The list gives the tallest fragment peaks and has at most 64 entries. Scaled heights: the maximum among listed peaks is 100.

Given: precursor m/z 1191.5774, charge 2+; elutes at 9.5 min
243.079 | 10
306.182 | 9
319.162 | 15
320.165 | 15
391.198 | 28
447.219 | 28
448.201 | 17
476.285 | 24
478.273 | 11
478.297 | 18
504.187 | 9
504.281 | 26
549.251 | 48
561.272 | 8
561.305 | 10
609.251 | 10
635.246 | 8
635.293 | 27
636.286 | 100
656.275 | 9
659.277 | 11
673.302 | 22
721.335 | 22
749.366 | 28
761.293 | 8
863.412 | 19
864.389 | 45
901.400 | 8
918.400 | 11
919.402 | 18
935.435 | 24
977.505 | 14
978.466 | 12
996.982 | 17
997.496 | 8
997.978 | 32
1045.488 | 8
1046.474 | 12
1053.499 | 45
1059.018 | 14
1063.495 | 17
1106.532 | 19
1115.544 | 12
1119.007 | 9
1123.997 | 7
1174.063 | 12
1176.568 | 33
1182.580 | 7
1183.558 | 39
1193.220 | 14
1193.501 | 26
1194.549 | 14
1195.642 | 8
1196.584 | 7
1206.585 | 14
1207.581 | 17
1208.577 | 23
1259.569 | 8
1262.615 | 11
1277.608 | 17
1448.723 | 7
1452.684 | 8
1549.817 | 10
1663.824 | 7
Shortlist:
#1 YINIGC[Carbamidomethyl]DVQITELDISTENGK | firm, 99%
Modified residues: carbamidomethylation on C6
Molecular formula: C101H164N26O38S
Bond coverage: 12 of 20
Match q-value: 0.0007
From protein: Beta-xylanase (Cthe_0912, A3DDW7)
Taxon: Acetivibrio thermocellus
Order taken from the database: Y1-I2, D7-V8, E12-L13, D14-I15, S16-T17, E18-K21
What each peak is: b3 at 391.20; y4 at 447.22; a4 at 476.29; b4 at 504.28; b5 at 561.31; y6 at 635.29; b6 at 721.34; y8 at 863.41; b8-NH3 at 918.40; b8 at 935.44; b9-H2O at 1045.49; b9-NH3 at 1046.47; y19 2+ at 1053.50; b9 at 1063.50; b10 at 1176.57; prec-H2O 2+ at 1182.58; y11 at 1206.59; y11 M+1 at 1207.58; y11 M+2 at 1208.58; b11 at 1277.61

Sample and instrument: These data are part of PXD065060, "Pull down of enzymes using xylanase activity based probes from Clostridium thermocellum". Organism(s): Acetivibrio thermocellus DSM 2360. Recorded for this sample: strain: DSM 2360; material: secretome; medium: MTC medium with cellobiose. For digestion, trypsin was used. The spectra were recorded on timsTOF HT.